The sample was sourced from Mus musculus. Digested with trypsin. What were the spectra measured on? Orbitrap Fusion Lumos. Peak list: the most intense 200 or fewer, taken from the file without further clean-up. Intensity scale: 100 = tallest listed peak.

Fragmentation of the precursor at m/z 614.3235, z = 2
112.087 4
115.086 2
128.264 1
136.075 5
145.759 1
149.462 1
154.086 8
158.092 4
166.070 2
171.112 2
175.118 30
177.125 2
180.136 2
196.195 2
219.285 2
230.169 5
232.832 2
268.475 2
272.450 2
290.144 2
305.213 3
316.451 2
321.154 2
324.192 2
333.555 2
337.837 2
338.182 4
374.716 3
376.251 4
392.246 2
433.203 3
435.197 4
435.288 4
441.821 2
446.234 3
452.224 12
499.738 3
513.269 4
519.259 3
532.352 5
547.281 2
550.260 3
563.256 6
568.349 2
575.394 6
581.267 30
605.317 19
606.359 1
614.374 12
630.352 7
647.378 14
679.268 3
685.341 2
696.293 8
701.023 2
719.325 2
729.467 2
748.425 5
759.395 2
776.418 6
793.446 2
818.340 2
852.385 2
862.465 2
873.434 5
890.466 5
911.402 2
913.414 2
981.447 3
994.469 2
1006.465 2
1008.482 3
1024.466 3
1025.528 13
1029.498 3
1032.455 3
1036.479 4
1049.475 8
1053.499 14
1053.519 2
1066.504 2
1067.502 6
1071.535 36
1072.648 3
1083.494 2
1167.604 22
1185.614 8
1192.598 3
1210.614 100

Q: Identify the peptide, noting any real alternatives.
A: [+304.2071]-ARDENYR (very strong)

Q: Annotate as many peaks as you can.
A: imm R-NH3 = 112.087; imm Y = 136.075; y1-NH3 = 158.092; y1 = 175.118; cleaved tag = 305.213; y2-NH3 = 321.154; y2 = 338.182; b1 = 376.251; y3-NH3 = 435.197; y3 = 452.224; b2 = 532.352; y4-H2O = 563.256; y4 = 581.267; precursor-H2O++ = 605.317; b3-NH3 = 630.352; b3 = 647.378; y5-NH3 = 679.268; y5 = 696.293; a4 = 748.425; b4-NH3 = 759.395; b4 = 776.418; y6 = 852.385; a5 = 862.465; b5-NH3 = 873.434; b5 = 890.466; a6 = 1025.528; b6 = 1053.519